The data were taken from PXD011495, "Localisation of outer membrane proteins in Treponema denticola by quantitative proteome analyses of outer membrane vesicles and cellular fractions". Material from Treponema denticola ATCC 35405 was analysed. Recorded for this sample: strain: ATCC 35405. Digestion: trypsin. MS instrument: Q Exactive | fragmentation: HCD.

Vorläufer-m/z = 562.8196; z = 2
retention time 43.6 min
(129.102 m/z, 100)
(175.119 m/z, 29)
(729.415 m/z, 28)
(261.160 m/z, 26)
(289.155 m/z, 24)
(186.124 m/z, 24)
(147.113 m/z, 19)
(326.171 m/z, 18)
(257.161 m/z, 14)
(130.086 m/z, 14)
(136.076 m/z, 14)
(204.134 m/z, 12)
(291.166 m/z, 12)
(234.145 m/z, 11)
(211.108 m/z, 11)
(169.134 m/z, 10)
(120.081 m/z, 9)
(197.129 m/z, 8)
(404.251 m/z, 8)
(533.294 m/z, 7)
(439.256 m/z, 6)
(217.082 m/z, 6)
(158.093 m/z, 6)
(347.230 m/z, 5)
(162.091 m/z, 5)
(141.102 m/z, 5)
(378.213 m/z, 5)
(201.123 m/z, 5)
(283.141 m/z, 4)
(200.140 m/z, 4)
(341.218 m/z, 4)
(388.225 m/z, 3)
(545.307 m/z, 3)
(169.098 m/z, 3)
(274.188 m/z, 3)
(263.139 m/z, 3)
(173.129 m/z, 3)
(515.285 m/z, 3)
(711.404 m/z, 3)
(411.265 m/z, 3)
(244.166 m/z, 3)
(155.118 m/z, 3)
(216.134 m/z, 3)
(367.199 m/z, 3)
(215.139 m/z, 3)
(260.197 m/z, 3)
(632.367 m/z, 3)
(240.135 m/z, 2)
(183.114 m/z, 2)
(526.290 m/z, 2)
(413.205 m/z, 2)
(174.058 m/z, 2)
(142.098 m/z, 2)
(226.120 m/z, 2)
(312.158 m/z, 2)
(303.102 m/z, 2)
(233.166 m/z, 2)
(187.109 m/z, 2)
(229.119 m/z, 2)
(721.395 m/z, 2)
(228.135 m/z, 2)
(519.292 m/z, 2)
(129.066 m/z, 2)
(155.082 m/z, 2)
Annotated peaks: 147.113 = y1 +K | 204.134 = y2 +G | 291.166 = y3 +S | 404.251 = y4 +L | 533.294 = y5 +E | 632.367 = y6 +V | 729.415 = y7 +P | 211.108 = b2 +IN(-17.03) | 721.395 = b7 | 129.102 = y1-H2O | 130.086 = y1-NH3 | 186.124 = y2-H2O | 187.109 = y2-NH3 | 515.285 = y5-H2O | 711.404 = y7-H2O | 378.213 = b4-H2O | 183.114 = a2 | 240.135 = a3 | 283.141 = int N(-17.03)GK | 326.171 = int PVE | 439.256 = int PVEL | 526.290 = int PVELS
Top candidate: IN(-17.03)GKPVELSGK
Conf.: 0.65